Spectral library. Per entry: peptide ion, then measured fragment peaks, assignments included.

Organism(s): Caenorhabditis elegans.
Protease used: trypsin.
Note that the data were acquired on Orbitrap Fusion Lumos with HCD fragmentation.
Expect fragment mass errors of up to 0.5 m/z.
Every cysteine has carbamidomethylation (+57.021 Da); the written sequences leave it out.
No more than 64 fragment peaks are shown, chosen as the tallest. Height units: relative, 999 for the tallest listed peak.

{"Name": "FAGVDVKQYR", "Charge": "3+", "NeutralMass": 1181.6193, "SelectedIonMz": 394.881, "ms2": [
  {"x": 210.11, "h": 161},
  {"x": 211.07, "h": 431},
  {"x": 215.10, "h": 133},
  {"x": 219.11, "h": 239, "ann": "b2"},
  {"x": 227.10, "h": 47},
  {"x": 228.17, "h": 146},
  {"x": 242.98, "h": 49},
  {"x": 258.32, "h": 49},
  {"x": 262.95, "h": 51},
  {"x": 269.07, "h": 43},
  {"x": 272.07, "h": 363},
  {"x": 273.00, "h": 73},
  {"x": 276.18, "h": 59, "ann": "b3"},
  {"x": 288.22, "h": 52},
  {"x": 289.26, "h": 69},
  {"x": 297.68, "h": 207},
  {"x": 315.17, "h": 47},
  {"x": 321.48, "h": 78},
  {"x": 324.25, "h": 47},
  {"x": 325.17, "h": 57},
  {"x": 335.23, "h": 84},
  {"x": 338.18, "h": 271, "ann": "y2"},
  {"x": 339.27, "h": 58},
  {"x": 343.19, "h": 283},
  {"x": 344.09, "h": 61},
  {"x": 347.36, "h": 439, "ann": "y5++"},
  {"x": 350.74, "h": 48},
  {"x": 359.20, "h": 52, "ann": "b7++"},
  {"x": 360.07, "h": 63},
  {"x": 377.17, "h": 84},
  {"x": 381.73, "h": 46},
  {"x": 387.39, "h": 57},
  {"x": 389.20, "h": 59},
  {"x": 397.03, "h": 86},
  {"x": 404.83, "h": 343, "ann": "y6++"},
  {"x": 406.33, "h": 70},
  {"x": 414.49, "h": 144},
  {"x": 430.30, "h": 53},
  {"x": 432.38, "h": 87},
  {"x": 448.24, "h": 65, "ann": "y3-H2O"},
  {"x": 449.27, "h": 67},
  {"x": 450.35, "h": 120},
  {"x": 454.39, "h": 250, "ann": "y7++"},
  {"x": 466.20, "h": 931, "ann": "y3"},
  {"x": 467.24, "h": 142, "ann": "y3 iso1"},
  {"x": 473.88, "h": 72},
  {"x": 482.89, "h": 728, "ann": "y8++"},
  {"x": 488.61, "h": 44},
  {"x": 495.13, "h": 49},
  {"x": 509.54, "h": 90},
  {"x": 518.55, "h": 614, "ann": "y9++"},
  {"x": 527.35, "h": 44},
  {"x": 535.39, "h": 220},
  {"x": 563.10, "h": 47},
  {"x": 577.32, "h": 100, "ann": "y4-NH3"},
  {"x": 594.30, "h": 928, "ann": "y4"},
  {"x": 595.28, "h": 207, "ann": "y4 iso1"},
  {"x": 670.36, "h": 80},
  {"x": 693.39, "h": 534, "ann": "y5"},
  {"x": 694.46, "h": 98, "ann": "y5 iso1"},
  {"x": 790.35, "h": 65},
  {"x": 791.46, "h": 69},
  {"x": 808.45, "h": 999, "ann": "y6"},
  {"x": 809.52, "h": 184, "ann": "y6 iso1"}
]}
Conf.: near certain

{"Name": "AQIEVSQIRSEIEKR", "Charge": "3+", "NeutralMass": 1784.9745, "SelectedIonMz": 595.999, "ms2": [
  {"x": 200.33, "h": 86, "ann": "b2"},
  {"x": 201.13, "h": 25},
  {"x": 243.23, "h": 28},
  {"x": 303.24, "h": 60, "ann": "y2"},
  {"x": 313.27, "h": 38, "ann": "b3"},
  {"x": 355.15, "h": 14},
  {"x": 356.02, "h": 15},
  {"x": 357.06, "h": 25},
  {"x": 358.11, "h": 32},
  {"x": 515.83, "h": 21, "ann": "y8++"},
  {"x": 529.79, "h": 16},
  {"x": 532.85, "h": 15},
  {"x": 538.43, "h": 29},
  {"x": 545.59, "h": 17},
  {"x": 551.68, "h": 19},
  {"x": 557.95, "h": 24},
  {"x": 559.74, "h": 14},
  {"x": 561.03, "h": 15},
  {"x": 564.53, "h": 16},
  {"x": 566.61, "h": 121, "ann": "y14-H2O+++"},
  {"x": 578.65, "h": 16},
  {"x": 580.01, "h": 23, "ann": "y9++"},
  {"x": 584.59, "h": 81},
  {"x": 590.26, "h": 28, "ann": "parent-H2O+++"},
  {"x": 591.95, "h": 16},
  {"x": 593.32, "h": 16},
  {"x": 613.95, "h": 14},
  {"x": 619.52, "h": 15},
  {"x": 623.46, "h": 149, "ann": "y10++"},
  {"x": 628.71, "h": 19},
  {"x": 638.89, "h": 29},
  {"x": 640.31, "h": 17},
  {"x": 642.52, "h": 15},
  {"x": 664.23, "h": 15},
  {"x": 667.09, "h": 15},
  {"x": 668.01, "h": 30},
  {"x": 673.05, "h": 256, "ann": "y11++"},
  {"x": 674.50, "h": 20},
  {"x": 676.07, "h": 38},
  {"x": 676.86, "h": 16},
  {"x": 685.90, "h": 24},
  {"x": 712.04, "h": 30},
  {"x": 713.06, "h": 18},
  {"x": 718.77, "h": 14},
  {"x": 720.10, "h": 14},
  {"x": 725.63, "h": 17},
  {"x": 728.51, "h": 31},
  {"x": 729.23, "h": 19},
  {"x": 732.88, "h": 17},
  {"x": 736.92, "h": 34},
  {"x": 737.59, "h": 558, "ann": "y12++"},
  {"x": 756.56, "h": 15},
  {"x": 761.94, "h": 14},
  {"x": 785.50, "h": 60},
  {"x": 790.20, "h": 18},
  {"x": 792.79, "h": 15},
  {"x": 793.56, "h": 52},
  {"x": 794.18, "h": 999, "ann": "y13++"},
  {"x": 795.32, "h": 40},
  {"x": 798.78, "h": 23},
  {"x": 808.16, "h": 22},
  {"x": 840.31, "h": 16},
  {"x": 849.67, "h": 150},
  {"x": 1284.72, "h": 16}
]}
Conf.: near certain

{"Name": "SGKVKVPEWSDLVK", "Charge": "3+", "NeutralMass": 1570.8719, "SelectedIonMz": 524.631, "ms2": [
  {"x": 227.16, "h": 181},
  {"x": 228.16, "h": 150},
  {"x": 229.22, "h": 58},
  {"x": 246.21, "h": 103, "ann": "y2"},
  {"x": 256.09, "h": 79, "ann": "b3-NH3"},
  {"x": 273.17, "h": 106, "ann": "b3"},
  {"x": 286.40, "h": 151},
  {"x": 291.24, "h": 97},
  {"x": 299.28, "h": 72},
  {"x": 300.32, "h": 242, "ann": "b6++"},
  {"x": 316.14, "h": 67},
  {"x": 327.25, "h": 105},
  {"x": 334.98, "h": 124},
  {"x": 348.85, "h": 110, "ann": "b7++"},
  {"x": 354.20, "h": 76, "ann": "b4-H2O"},
  {"x": 359.32, "h": 181, "ann": "y3"},
  {"x": 363.86, "h": 68},
  {"x": 365.83, "h": 148},
  {"x": 372.22, "h": 230, "ann": "b4"},
  {"x": 389.28, "h": 59},
  {"x": 399.40, "h": 136},
  {"x": 413.34, "h": 275, "ann": "b8++"},
  {"x": 455.30, "h": 65},
  {"x": 471.24, "h": 147},
  {"x": 474.38, "h": 84, "ann": "y4"},
  {"x": 476.79, "h": 171, "ann": "y12+++"},
  {"x": 478.32, "h": 97},
  {"x": 487.48, "h": 999, "ann": "y8++"},
  {"x": 492.57, "h": 115},
  {"x": 495.82, "h": 163, "ann": "y13+++"},
  {"x": 500.34, "h": 168, "ann": "b5"},
  {"x": 506.60, "h": 165, "ann": "b9++"},
  {"x": 518.81, "h": 227, "ann": "parent-H2O+++"},
  {"x": 536.75, "h": 77, "ann": "y9++"},
  {"x": 558.60, "h": 110},
  {"x": 561.35, "h": 323, "ann": "y5"},
  {"x": 562.53, "h": 58, "ann": "y5 iso1"},
  {"x": 571.42, "h": 56, "ann": "a6"},
  {"x": 581.50, "h": 200},
  {"x": 582.52, "h": 59},
  {"x": 598.41, "h": 104, "ann": "b11-H2O++"},
  {"x": 599.48, "h": 438, "ann": "b6"},
  {"x": 600.73, "h": 145, "ann": "y10++"},
  {"x": 607.57, "h": 647, "ann": "b11++"},
  {"x": 615.19, "h": 111},
  {"x": 616.57, "h": 65},
  {"x": 641.12, "h": 56},
  {"x": 650.37, "h": 354, "ann": "y11++"},
  {"x": 664.13, "h": 221, "ann": "b12++"},
  {"x": 676.26, "h": 67},
  {"x": 713.67, "h": 96, "ann": "b13++"},
  {"x": 714.66, "h": 102, "ann": "y12++"},
  {"x": 728.20, "h": 103},
  {"x": 742.97, "h": 56, "ann": "y13++"},
  {"x": 747.42, "h": 525, "ann": "y6"},
  {"x": 748.49, "h": 124, "ann": "y6 iso1"},
  {"x": 808.52, "h": 57, "ann": "b8-NH3"},
  {"x": 825.43, "h": 92, "ann": "b8"},
  {"x": 827.38, "h": 78},
  {"x": 876.42, "h": 193, "ann": "y7"},
  {"x": 877.39, "h": 63, "ann": "y7 iso1"},
  {"x": 973.45, "h": 493, "ann": "y8"},
  {"x": 974.53, "h": 131, "ann": "y8 iso1"},
  {"x": 1072.64, "h": 83, "ann": "y9"}
]}
Conf.: near certain